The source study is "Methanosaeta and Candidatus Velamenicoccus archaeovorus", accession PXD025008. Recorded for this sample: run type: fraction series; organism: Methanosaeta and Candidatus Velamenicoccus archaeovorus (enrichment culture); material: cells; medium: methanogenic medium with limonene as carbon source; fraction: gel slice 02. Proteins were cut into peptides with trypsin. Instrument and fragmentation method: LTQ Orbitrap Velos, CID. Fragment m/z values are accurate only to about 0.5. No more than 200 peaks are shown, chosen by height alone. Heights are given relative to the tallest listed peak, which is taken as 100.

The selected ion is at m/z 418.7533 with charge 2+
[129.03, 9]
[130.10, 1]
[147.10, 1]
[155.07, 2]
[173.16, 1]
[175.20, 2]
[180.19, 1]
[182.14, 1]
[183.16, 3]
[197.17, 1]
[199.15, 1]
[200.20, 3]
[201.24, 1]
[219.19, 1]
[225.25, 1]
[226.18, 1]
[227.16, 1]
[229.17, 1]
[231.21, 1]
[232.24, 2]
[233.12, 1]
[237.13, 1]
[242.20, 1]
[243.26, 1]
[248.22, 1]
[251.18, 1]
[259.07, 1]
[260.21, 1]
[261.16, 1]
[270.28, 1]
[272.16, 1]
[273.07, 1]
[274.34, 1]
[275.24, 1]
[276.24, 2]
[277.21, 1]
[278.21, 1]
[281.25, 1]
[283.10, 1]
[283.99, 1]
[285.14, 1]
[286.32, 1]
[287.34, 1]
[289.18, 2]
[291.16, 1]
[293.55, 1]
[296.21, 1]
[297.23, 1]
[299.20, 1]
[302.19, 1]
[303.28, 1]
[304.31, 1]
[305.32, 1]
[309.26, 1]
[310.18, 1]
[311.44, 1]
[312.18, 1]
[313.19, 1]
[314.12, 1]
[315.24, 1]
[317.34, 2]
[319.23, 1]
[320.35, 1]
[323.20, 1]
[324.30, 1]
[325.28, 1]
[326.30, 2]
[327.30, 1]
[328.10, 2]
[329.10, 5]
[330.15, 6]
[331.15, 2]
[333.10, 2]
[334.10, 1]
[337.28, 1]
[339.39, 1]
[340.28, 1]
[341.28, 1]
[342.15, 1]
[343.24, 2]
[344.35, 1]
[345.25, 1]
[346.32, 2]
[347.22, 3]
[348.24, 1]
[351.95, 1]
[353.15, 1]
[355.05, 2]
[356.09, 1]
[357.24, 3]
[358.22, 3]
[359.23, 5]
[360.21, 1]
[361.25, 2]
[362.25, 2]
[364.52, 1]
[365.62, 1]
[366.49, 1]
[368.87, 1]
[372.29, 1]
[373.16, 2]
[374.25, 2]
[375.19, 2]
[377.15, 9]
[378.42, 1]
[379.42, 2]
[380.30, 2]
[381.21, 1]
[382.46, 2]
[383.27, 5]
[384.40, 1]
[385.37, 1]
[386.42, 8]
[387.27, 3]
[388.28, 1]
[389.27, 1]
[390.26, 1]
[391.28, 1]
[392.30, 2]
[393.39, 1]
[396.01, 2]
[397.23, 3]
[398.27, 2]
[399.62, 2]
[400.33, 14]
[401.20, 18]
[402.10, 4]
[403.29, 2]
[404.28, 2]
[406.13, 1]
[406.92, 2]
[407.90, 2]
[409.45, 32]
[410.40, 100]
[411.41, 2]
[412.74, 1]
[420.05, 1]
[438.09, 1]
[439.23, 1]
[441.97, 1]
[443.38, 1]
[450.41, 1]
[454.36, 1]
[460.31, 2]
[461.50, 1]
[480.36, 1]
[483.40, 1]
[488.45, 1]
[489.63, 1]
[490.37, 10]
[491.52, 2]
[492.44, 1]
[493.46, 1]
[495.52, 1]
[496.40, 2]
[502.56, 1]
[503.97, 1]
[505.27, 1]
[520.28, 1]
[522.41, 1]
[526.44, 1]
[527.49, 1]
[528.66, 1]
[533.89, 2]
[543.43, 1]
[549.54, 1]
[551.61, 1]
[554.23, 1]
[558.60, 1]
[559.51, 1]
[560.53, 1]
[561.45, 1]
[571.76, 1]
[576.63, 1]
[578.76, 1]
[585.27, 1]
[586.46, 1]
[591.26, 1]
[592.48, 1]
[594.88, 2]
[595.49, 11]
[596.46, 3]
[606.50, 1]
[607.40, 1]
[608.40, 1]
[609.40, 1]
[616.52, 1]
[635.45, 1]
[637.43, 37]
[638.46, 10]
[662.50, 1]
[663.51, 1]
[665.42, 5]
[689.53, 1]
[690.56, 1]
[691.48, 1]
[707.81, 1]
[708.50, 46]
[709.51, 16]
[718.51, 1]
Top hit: KAFLTTR (0.99)
Monoisotopic mass: 835.4916 Da
Error: +0.5 ppm
Intensity explained: 33%
Backbone bonds with an ion: 4 of 6
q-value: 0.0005
Precursor neutral mass: 835.492 Da
Residues whose order the peaks leave open: T5-R7
Ion assignments:
708.50: y6+
637.43: y5+
409.45: parent-H2O++
709.51: y6+ isotope
638.46: y5+ isotope
490.37: y4+
377.15: y3+
330.15: b3-NH3+
359.23: y3-H2O+
347.22: b3+
200.20: b2+
183.16: b2-NH3+
491.52: y4+ isotope
460.31: b4+
360.21: y3-H2O+ isotope